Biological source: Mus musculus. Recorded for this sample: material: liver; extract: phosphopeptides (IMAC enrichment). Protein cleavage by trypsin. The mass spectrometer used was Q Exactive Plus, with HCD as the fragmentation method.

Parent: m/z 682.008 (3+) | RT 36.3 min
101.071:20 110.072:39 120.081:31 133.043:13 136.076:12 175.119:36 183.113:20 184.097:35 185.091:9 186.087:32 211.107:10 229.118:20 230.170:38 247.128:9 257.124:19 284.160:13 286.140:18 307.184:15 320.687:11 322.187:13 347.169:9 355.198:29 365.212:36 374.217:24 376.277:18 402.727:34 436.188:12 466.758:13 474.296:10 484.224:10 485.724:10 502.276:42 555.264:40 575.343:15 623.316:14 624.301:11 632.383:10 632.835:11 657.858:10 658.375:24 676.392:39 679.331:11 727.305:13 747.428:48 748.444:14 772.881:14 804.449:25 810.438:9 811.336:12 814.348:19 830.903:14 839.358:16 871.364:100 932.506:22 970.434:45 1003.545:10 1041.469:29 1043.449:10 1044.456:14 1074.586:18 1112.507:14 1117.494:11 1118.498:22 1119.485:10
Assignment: (tmt)-MLTTAGQAAVGSGDAHGDR
P(correct): 0.99
Mods: a TMT 6/10/11-plex tag on the N-terminus | Matched intensity: 52% | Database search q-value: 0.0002 | Source protein: Plakophilin-2 (Pkp2, Q9CQ73) | Protein's organism: Mus musculus | Measured neutral mass: 2043.002 Da | Order taken from the database: M1-L2, G13-D14, G17-D18
Peaks accounted for:
101.071: imm Q
110.072: imm H
175.119: y1
186.087: internal GQ
230.170: intact tag
257.124: internal AGQ
347.169: y3
436.188: y9^2
474.296: b2
484.224: y4
485.724: y10^2
555.264: y5
575.343: b3
658.375: b4-H2O
676.392: b4
727.305: y7
747.428: b5
804.449: b6
814.348: y8
871.364: y9
932.506: b7
970.434: y10
1003.545: b8
1041.469: y11
1074.586: b9
1112.507: y12